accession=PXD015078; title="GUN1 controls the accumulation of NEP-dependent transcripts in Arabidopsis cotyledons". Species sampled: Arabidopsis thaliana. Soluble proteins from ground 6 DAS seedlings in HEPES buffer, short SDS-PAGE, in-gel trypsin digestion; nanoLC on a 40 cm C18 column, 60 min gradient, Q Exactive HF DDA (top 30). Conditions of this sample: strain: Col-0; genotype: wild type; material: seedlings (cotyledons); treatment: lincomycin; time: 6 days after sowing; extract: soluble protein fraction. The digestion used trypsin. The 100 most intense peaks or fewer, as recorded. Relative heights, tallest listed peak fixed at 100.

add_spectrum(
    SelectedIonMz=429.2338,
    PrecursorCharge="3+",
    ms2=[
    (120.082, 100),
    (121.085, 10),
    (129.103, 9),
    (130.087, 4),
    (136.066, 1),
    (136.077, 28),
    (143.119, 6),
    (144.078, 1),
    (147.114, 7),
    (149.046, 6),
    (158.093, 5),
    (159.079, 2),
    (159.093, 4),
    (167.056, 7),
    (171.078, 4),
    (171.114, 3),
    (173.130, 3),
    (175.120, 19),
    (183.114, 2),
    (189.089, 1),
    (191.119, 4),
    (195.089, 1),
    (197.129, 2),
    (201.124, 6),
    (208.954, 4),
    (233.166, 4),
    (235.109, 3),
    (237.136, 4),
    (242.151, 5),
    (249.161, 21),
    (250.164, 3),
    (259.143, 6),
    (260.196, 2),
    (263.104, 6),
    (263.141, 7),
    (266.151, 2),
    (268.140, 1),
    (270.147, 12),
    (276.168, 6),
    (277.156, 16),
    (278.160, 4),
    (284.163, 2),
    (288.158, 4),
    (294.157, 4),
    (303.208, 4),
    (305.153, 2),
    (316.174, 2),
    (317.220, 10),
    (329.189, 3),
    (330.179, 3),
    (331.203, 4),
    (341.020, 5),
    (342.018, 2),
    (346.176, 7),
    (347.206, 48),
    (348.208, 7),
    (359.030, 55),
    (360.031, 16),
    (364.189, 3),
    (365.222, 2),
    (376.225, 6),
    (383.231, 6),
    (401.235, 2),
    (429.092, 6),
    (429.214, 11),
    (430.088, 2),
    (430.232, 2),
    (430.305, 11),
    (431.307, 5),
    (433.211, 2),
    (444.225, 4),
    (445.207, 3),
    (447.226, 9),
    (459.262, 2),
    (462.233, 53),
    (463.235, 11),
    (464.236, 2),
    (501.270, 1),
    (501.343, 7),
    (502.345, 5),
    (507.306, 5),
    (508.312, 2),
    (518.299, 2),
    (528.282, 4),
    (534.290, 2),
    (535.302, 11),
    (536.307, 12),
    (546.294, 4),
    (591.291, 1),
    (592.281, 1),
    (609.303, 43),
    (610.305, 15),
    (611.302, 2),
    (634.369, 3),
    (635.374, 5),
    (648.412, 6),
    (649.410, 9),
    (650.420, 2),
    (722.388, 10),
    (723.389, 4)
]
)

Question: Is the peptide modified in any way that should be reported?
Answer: Negative.

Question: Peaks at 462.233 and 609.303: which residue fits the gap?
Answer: The residue mass of phenylalanine (F) is 147.068, which matches the gap of 147.070.

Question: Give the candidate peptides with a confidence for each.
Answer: YLSTVLFDATR - high

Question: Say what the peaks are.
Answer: 120.082 F immonium, 121.085 F immonium isotope, 136.077 Y immonium, 158.093 y1-NH3, 171.078 int ST-H2O, 173.130 int LS-CO, 175.120 y1, 183.114 int LS-H2O, 189.089 int ST, 201.124 int LS, 235.109 int FD-CO, 249.161 a2, 250.164 a2 isotope, 259.143 b2-H2O, 263.104 int FD, 270.147 int STV-H2O, 276.168 y2, 277.156 b2, 278.160 b2 isotope, 288.158 int STV, 305.153 y5++, 330.179 y3-NH3, 346.176 b3-H2O, 347.206 y3, 348.208 y3 isotope, 364.189 b3, 444.225 y4-H2O, 445.207 y4-NH3, 447.226 b4-H2O, 462.233 y4, 463.235 y4 isotope, 464.236 y4 2nd isotope, 546.294 b5-H2O, 591.291 y5-H2O, 592.281 y5-NH3, 609.303 y5, 610.305 y5 isotope, 722.388 y6, 723.389 y6 isotope

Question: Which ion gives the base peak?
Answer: m/z 120.082, ion F immonium, the immonium ion of phenylalanine.